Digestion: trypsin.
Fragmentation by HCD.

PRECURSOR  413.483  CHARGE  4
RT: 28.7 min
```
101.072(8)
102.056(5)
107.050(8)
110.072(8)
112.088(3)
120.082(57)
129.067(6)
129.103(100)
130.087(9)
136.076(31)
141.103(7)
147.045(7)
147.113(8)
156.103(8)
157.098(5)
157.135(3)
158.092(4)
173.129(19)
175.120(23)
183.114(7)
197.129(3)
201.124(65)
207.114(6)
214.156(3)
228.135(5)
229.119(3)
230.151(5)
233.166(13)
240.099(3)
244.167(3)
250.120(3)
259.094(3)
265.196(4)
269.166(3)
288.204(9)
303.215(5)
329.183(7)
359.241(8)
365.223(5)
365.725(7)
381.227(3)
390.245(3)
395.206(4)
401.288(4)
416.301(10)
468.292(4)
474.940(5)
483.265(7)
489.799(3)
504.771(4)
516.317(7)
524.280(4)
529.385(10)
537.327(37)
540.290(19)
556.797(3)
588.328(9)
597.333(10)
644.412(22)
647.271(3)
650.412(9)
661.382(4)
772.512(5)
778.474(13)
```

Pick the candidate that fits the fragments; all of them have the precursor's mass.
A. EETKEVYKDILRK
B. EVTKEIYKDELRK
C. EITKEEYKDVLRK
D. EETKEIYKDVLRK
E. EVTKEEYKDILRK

Best fit: E
Totals of matched b and y ions: 9 for A, 7 for B, 3 for C, 4 for D and 12 for E.

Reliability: confident, 99%
Fragment assignments: y1 = 147.113, y2 = 303.215, y3 = 416.301, y4 = 529.385, y4(2+) = 265.196, y5 = 644.412, y6 = 772.512, y7(2+) = 468.292, y9(2+) = 597.333, y10(2+) = 661.382, y11(3+) = 474.940, b2 = 229.119, y1-H2O = 129.103, y1-NH3 = 130.087, y9-H2O(2+) = 588.328, a1 = 102.056, a2 = 201.124, immonium R-NH3 = 112.088, immonium Y = 136.076